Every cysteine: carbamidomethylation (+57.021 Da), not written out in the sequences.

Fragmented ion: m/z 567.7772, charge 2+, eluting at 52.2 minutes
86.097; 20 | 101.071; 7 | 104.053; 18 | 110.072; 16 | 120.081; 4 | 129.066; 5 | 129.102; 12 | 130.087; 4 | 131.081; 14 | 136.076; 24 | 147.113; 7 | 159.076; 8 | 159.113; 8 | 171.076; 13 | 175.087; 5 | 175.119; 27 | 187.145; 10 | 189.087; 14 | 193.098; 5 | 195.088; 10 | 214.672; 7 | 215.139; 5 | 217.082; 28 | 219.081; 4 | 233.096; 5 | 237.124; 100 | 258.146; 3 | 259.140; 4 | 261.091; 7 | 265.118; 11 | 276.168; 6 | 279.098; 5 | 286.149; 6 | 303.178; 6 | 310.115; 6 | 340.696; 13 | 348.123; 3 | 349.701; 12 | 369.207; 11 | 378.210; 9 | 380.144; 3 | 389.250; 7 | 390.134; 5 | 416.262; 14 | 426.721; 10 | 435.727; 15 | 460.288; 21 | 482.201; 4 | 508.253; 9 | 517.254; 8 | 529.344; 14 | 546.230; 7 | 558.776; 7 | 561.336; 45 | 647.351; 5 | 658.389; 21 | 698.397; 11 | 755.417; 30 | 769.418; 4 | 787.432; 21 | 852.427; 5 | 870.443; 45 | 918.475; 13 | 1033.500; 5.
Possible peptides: {"TDMEEIIQR": 0.99}
Modifications: none | Chemical formula: C46H79N13O18S | Intensity explained: 31% | Backbone bonds with an ion: 8 of 8 | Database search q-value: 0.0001
Labelled peaks:
immonium L/I	86.097
immonium Q	101.071
immonium M	104.053
y(1)	175.119
a(2)	189.087
b(2)	217.082
y(2)-NH3	286.149
y(2)	303.178
b(3)	348.123
internal MEE	390.134
y(3)	416.262
y(8)-H2O++	508.253
y(8)++	517.254
y(4)	529.344
precursor-H2O++	558.776
y(5)	658.389
y(6)-H2O	769.418
y(6)	787.432
y(7)	918.475
y(8)	1033.500

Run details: The study's record names Bos taurus and Mus musculus. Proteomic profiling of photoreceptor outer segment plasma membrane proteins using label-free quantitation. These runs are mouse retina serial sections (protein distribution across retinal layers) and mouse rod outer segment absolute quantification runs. Conditions of this sample: material: retina serial section; section number: 3. Proteins were subjected to digestion with trypsin. These are HCD spectra acquired on Q Exactive HF.